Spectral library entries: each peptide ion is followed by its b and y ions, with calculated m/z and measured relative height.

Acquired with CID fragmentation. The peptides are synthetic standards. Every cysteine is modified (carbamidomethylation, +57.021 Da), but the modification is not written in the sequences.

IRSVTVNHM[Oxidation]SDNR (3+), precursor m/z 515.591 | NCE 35
289.16 [31] = y2
388.16 [5] = y6(2+)
445.18 [5] = y7(2+)
454.26 [9] = b8(2+)
491.22 [9] = y4
494.72 [100] = y8(2+)
527.78 [6] = b9(2+)
557.34 [2] = b5
571.29 [1] = b10(2+)
628.81 [59] = b11(2+)
638.26 [10] = y5
656.41 [3] = b6
685.83 [2] = b12(2+)
770.45 [9] = b7
775.32 [2] = y6

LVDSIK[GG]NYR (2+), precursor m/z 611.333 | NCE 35
175.12 [2] = y1
213.16 [13] = b2
328.19 [15] = b3
338.18 [16] = y2
347.69 [2] = y4(2+)
404.23 [8] = y5(2+)
415.22 [11] = b4
447.74 [16] = y6(2+)
452.23 [51] = y3
505.26 [100] = y7(2+)
528.30 [12] = b5
554.79 [33] = y8(2+)
694.36 [94] = y4
770.44 [19] = b6
807.45 [20] = y5
884.48 [7] = b7
894.48 [33] = y6
1009.51 [82] = y7
1047.55 [8] = b8
1108.57 [1] = y8

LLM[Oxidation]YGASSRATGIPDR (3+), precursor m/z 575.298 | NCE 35
227.18 [5] = b2
374.21 [7] = b3
387.20 [4] = y3
443.25 [2] = y8(2+)
486.76 [4] = y9(2+)
498.25 [5] = b9(2+)
500.28 [27] = y4
530.28 [11] = y10(2+)
533.77 [6] = b10(2+)
537.27 [14] = b4
557.30 [10] = y5
565.80 [15] = y11(2+)
584.29 [2] = b11(2+)
594.30 [22] = b5
612.81 [3] = b12(2+)
658.35 [4] = y6
665.33 [2] = b6
669.35 [5] = b13(2+)
675.84 [60] = y13(2+)
717.87 [5] = b14(2+)
729.39 [3] = y7
749.36 [100] = y14(2+)
752.36 [1] = b7
775.39 [2] = b15(2+)
805.90 [5] = y15(2+)

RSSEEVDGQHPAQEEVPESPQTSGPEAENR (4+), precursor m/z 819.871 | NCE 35
289.16 [3] = y2
358.17 [4] = y6(2+)
386.68 [2] = y7(2+)
418.20 [3] = y3
430.20 [2] = y8(2+)
480.72 [3] = y9(2+)
489.24 [4] = y4
593.28 [28] = y11(2+)
618.28 [2] = y5
625.95 [1] = b17(3+)
636.79 [8] = y12(2+)
647.29 [1] = b12(2+)
697.98 [2] = b19(3+)
711.32 [1] = b13(2+)
715.34 [19] = y6
730.33 [1] = b20(3+)
749.84 [31] = y14(2+)
772.36 [25] = y7
775.85 [2] = b14(2+)
799.38 [2] = y15(2+)
803.35 [4] = b7
806.70 [22] = b22(3+)
835.71 [5] = b23(3+)
840.37 [13] = b15(2+)
854.72 [6] = b24(3+)
859.39 [10] = y8
860.37 [3] = b8
889.90 [100] = b16(2+)
930.08 [4] = b26(3+)
953.76 [10] = b27(3+)
960.44 [7] = y9
996.77 [11] = b28(3+)
1002.95 [22] = b18(2+)
1034.79 [2] = b29(3+)
1046.46 [54] = b19(2+)
1088.50 [1] = y10
1125.49 [1] = b10
1159.02 [8] = b21(2+)
1185.55 [5] = y11
1209.54 [2] = b22(2+)
1253.06 [4] = b23(2+)
1272.58 [1] = y12
1281.57 [6] = b24(2+)
1498.68 [1] = y14

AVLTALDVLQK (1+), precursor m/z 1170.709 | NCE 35
385.24 [5] = b4
388.26 [13] = y3
456.28 [22] = b5
487.32 [57] = y4
569.37 [37] = b6
602.35 [35] = y5
684.39 [67] = b7
715.43 [31] = y6
783.46 [100] = b8
786.47 [24] = y7
887.52 [27] = y8
896.55 [42] = b9
1000.60 [41] = y9
1024.60 [16] = b10

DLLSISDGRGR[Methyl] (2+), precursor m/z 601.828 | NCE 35
189.13 [2] = y1
229.12 [8] = b2
246.16 [3] = y2
287.66 [3] = y5(2+)
331.17 [2] = y6(2+)
342.20 [6] = b3
387.71 [4] = y7(2+)
402.26 [2] = y3
429.23 [7] = b4
431.23 [8] = y8(2+)
459.28 [38] = y4
479.25 [3] = b9(2+)
487.77 [13] = y9(2+)
507.76 [6] = b10(2+)
542.32 [3] = b5
544.31 [100] = y10(2+)
574.31 [7] = y5
629.35 [2] = b6
661.34 [4] = y6
744.38 [3] = b7
774.42 [1] = y7
861.45 [3] = y8
957.50 [4] = b9
1014.52 [5] = b10

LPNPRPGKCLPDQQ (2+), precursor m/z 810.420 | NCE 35
275.14 [8] = y2
325.19 [5] = b3
390.16 [2] = y3
444.72 [2] = y7(2+)
487.21 [54] = y4
510.77 [2] = b9(2+)
567.32 [5] = b10(2+)
578.34 [32] = b5
599.80 [2] = y10(2+)
600.30 [16] = y5
615.84 [6] = b11(2+)
648.33 [49] = y11(2+)
673.36 [53] = b12(2+)
675.39 [1] = b6
705.35 [49] = y12(2+)
732.42 [6] = b7
737.39 [72] = b13(2+)
753.88 [51] = y13(2+)
760.33 [5] = y6
860.51 [25] = b8
888.42 [4] = y7
945.45 [1] = y8
1020.54 [10] = b9
1042.50 [36] = y9
1133.62 [100] = b10
1198.60 [2] = y10
1230.68 [2] = b11
1295.65 [27] = y11
1345.70 [67] = b12
1409.70 [9] = y12
1473.76 [4] = b13